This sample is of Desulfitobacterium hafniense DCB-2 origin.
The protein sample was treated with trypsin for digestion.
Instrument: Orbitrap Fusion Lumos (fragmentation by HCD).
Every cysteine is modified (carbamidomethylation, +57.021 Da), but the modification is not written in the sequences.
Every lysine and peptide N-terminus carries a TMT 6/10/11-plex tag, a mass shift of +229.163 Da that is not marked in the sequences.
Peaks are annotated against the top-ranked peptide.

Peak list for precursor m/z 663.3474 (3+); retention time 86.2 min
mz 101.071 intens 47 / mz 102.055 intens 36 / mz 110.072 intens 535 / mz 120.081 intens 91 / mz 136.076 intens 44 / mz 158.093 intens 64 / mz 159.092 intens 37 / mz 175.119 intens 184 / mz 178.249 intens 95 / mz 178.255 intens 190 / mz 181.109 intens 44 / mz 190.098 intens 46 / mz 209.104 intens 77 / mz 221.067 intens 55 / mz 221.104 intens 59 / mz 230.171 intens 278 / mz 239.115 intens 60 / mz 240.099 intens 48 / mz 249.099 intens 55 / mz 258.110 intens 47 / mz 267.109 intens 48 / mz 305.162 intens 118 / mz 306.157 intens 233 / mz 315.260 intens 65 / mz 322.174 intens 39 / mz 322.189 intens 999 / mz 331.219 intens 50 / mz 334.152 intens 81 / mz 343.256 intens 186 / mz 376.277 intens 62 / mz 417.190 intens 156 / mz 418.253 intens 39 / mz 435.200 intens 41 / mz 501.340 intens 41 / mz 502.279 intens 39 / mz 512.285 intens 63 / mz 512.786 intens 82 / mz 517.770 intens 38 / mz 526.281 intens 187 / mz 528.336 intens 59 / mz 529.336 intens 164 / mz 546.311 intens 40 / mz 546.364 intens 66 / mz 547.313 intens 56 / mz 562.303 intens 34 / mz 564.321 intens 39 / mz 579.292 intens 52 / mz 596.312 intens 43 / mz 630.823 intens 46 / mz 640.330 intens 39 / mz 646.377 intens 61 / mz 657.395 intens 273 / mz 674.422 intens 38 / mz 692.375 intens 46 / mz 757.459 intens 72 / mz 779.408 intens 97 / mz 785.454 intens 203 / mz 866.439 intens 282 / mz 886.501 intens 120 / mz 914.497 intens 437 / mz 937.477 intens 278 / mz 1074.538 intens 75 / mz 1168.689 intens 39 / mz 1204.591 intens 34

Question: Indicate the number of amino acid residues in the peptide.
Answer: It has 15 residues.

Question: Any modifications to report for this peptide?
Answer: The answer is no.

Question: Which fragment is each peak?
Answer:
175.119  y(1)
322.189  y(2)
579.292  y(5)
692.375  y(6)
779.408  y(7)
866.439  y(8)
937.477  y(9)
1074.538  y(10)
343.256  b(1)
529.336  b(2)
657.395  b(3)
785.454  b(4)
914.497  b(5)
526.281  b(6)²⁺
158.093  y(1)-NH3
305.162  y(2)-NH3
517.770  b(6)-NH3²⁺
596.312  b(8)-H2O²⁺
315.260  a(1)
501.340  a(2)
757.459  a(4)
886.501  a(5)
181.109  int. HA-CO
209.104  int. HA
239.115  int. EH-CO
240.099  int. QE-H2O
249.099  int. EH-H2O
258.110  int. QE
267.109  int. EH
101.071  immonium Q
102.055  immonium E
110.072  immonium H
120.081  immonium F
159.092  immonium W
230.171  cleaved tag

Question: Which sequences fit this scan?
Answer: LWQQEHASSLAADFR (firm)

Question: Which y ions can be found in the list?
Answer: y1, y2, y5, y6, y7, y8, y9 and y10.

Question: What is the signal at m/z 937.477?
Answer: That's y(9) at m/z 937.477, in other words the last 9 residues (ASSLAADFR), charge 1+.

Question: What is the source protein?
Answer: Putative formate dehydrogenase formation protein FdhE (Dhaf_4268, B8FUK3), residues 31 to 45.

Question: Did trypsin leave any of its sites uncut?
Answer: No missed cleavages.